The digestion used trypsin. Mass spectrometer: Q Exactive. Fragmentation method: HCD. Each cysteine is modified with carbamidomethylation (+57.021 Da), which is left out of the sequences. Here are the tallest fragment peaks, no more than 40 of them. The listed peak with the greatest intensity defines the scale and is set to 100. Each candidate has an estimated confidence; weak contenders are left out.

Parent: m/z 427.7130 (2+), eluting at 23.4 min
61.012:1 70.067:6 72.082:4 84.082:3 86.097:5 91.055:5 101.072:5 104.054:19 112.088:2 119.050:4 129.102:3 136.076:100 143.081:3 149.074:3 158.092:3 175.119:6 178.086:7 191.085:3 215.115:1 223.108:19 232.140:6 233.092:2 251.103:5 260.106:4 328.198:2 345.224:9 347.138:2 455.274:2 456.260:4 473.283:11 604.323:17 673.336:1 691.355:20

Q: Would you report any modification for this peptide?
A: None.

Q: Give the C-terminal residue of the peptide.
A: Residue: arginine (R).

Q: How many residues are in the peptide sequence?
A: It has 7 residues.

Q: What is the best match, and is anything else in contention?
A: YSMQLGR - very high, 99%

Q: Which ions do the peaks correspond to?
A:
* 175.119 = y1
* 232.140 = y2
* 345.224 = y3
* 473.283 = y4
* 604.323 = y5
* 691.355 = y6
* 251.103 = b2
* 158.092 = y1-NH3
* 215.115 = y2-NH3
* 328.198 = y3-NH3
* 455.274 = y4-H2O
* 456.260 = y4-NH3
* 233.092 = b2-H2O
* 223.108 = a2
* 260.106 = int. MQ
* 347.138 = int. SMQ
* 86.097 = immonium L/I
* 101.072 = immonium Q
* 104.054 = immonium M
* 112.088 = immonium R-NH3
* 136.076 = immonium Y